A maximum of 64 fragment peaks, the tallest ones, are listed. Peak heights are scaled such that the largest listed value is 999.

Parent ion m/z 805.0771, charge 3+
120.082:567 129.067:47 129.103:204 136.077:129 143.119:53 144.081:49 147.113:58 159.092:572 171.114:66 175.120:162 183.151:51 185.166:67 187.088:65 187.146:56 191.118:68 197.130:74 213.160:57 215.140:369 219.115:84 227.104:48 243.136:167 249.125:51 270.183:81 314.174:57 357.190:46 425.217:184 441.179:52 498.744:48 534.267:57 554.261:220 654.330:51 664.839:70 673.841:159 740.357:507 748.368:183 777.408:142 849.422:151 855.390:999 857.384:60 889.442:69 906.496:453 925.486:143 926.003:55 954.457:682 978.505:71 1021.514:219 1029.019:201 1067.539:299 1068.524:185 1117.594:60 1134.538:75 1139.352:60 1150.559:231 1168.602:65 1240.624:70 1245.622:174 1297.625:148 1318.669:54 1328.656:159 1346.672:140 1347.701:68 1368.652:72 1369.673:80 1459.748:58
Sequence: LGWTYRPLEETLVDSVESYR (very high, 99%)
Chemical formula: C109H165N27O35; Theoretical neutral mass: 2412.1961 Da; Explained intensity: 66%; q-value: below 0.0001; Residues the ladder does not order: Y5-R6, P7-E9, S15-V16, S18-Y19
Fragment matches: {"imm(Y)": 136.077, "a(2)": 143.119, "imm(W)": 159.092, "b(2)": 171.114, "y(1)": 175.120, "int. LV-CO": 185.166, "int. TL-CO": 187.146, "int. TL-H2O": 197.130, "int. LV": 213.160, "int. TL": 215.140, "int. LE": 243.136, "b(3)": 357.190, "y(3)": 425.217, "y(9)++": 534.267, "y(4)": 554.261, "b(11)-H2O++": 664.839, "b(11)++": 673.841, "y(6)": 740.357, "y(18)+++": 748.368, "b(6)": 777.408, "y(7)": 855.390, "y(8)": 954.457, "y(16)++": 978.505, "y(17)++": 1029.019, "y(9)": 1067.539, "y(19)++": 1150.559, "y(10)": 1168.602, "b(10)": 1245.622, "y(11)": 1297.625, "b(11)-H2O": 1328.656, "b(11)": 1346.672, "b(12)": 1459.748}

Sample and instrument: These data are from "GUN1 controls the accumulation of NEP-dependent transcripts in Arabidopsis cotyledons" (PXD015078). Biological source: Arabidopsis thaliana. Protein cleavage by trypsin. The measurements were made on Q Exactive.